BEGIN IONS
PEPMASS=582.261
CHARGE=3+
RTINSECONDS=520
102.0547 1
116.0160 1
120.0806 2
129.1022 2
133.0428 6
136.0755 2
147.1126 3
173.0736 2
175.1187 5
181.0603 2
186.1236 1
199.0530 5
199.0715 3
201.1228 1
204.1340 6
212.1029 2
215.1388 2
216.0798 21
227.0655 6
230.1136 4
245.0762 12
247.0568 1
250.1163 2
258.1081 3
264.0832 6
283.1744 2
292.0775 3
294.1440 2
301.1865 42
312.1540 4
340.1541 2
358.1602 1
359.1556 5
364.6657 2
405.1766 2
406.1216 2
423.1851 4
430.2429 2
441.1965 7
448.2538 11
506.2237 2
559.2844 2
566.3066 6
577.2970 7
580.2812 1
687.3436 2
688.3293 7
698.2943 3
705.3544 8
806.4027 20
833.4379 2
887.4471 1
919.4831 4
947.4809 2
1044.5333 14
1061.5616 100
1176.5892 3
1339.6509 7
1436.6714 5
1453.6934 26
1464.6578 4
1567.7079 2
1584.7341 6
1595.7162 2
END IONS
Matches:
  C(cam)MNYDPNQRPFFR (99%)
Molecular formula: C76H109N23O21S2; Matched intensity: 47%; Bond coverage: 7 of 12; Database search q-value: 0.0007; Precursor neutral mass: 1743.761 Da
What each peak is: 120.0806 imm(F); 133.0428 a1; 136.0755 imm(Y); 175.1187 y1; 212.1029 internal-PN; 264.0832 a2; 292.0775 b2; 406.1216 b3; 566.3066 y4; 580.2812 y9-NH3 2+; 833.4379 y6-NH3; 947.4809 y7-NH3; 1044.5333 y8-NH3; 1061.5616 y8; 1176.5892 y9; 1339.6509 y10; 1436.6714 y11-NH3; 1453.6934 y11; 1567.7079 y12-NH3; 1584.7341 y12

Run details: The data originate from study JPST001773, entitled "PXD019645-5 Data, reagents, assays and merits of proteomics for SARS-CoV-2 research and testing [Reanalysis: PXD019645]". The protein sample was treated with trypsin for digestion. Measurements were performed with Orbitrap Fusion Lumos as the instrument.